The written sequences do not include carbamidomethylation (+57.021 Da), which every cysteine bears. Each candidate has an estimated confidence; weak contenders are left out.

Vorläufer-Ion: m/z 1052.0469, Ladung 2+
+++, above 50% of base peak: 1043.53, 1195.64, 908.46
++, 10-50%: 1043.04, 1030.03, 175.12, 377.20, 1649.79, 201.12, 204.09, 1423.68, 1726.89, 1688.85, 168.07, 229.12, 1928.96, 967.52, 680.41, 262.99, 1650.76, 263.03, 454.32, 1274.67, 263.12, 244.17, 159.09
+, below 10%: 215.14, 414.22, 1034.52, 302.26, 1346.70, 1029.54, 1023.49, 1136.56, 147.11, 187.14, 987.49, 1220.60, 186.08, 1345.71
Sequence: RLALPETGELDSTTLEAMR - highly likely
PTMs: none | Formula: C88H151N25O32S | Theoretical neutral mass: 2102.0678 Da | Explained intensity: 66% | Bond coverage: 7 of 18 | Order not shown by the fragments: R1-L4, P5-E6, T7-E9, S12-E16, A17-M18
Peak identities: y1 175.12; internal TL-CO 187.14; internal LD-CO 201.12; internal TL 215.14; internal LD 229.12; y3 377.20; b4 454.32; b6 680.41; y8 908.46; b9 967.52; y9 1023.49; prec-H2O²⁺ 1043.04; prec-NH3²⁺ 1043.53; y10 1136.56; b11 1195.64; y13 1423.68; y15 1649.79; b16 1726.89; b18 1928.96

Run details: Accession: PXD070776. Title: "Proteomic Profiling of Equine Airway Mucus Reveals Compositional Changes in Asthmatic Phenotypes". Sample: Equus caballus. Sample details: material: airway mucus from bronchoalveolar lavage fluid; extract: Alcian Blue precipitated mucus pellet, FASP tryptic digest. Proteolytic enzyme: trypsin. The mass spectrometer used was Q Exactive HF, with HCD as the fragmentation method.